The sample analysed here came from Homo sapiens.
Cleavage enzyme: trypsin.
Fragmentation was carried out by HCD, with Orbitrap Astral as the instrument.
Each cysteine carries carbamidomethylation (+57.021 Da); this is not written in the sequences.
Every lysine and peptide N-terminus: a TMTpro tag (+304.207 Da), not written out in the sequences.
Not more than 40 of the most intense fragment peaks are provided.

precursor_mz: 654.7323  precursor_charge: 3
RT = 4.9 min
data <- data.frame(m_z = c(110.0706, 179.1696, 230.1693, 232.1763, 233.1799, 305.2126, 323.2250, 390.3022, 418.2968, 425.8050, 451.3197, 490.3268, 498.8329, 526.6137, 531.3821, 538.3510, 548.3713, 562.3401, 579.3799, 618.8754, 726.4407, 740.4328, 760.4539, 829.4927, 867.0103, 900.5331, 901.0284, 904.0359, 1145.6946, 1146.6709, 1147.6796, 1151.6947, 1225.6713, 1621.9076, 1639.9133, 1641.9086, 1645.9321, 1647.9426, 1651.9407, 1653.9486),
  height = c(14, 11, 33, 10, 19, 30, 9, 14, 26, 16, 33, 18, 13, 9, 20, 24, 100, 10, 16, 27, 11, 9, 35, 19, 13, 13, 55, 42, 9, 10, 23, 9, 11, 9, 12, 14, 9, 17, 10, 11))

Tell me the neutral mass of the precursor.
1961.175 Da, which is the difference m/z − 1.00728 multiplied by 3.

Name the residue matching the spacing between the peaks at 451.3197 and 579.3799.
The residue matching the gap of 128.0602 is glutamine (Q), residue mass 128.0586.

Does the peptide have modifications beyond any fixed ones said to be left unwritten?
No.

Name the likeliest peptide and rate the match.
KLEQEFQK
Certainty: 0.99
Could also be: none found

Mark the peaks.
whole tag = 305.21, b2^2 = 425.81, y1 = 451.32, b3^2 = 490.33, y2 = 579.38, b5^2 = 618.88, y3 = 726.44, y7 = 1225.67

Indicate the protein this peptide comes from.
Testis-expressed protein 2 (TEX2, Q8IWB9), residues 1081 to 1088.

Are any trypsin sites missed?
1 altogether: after K1.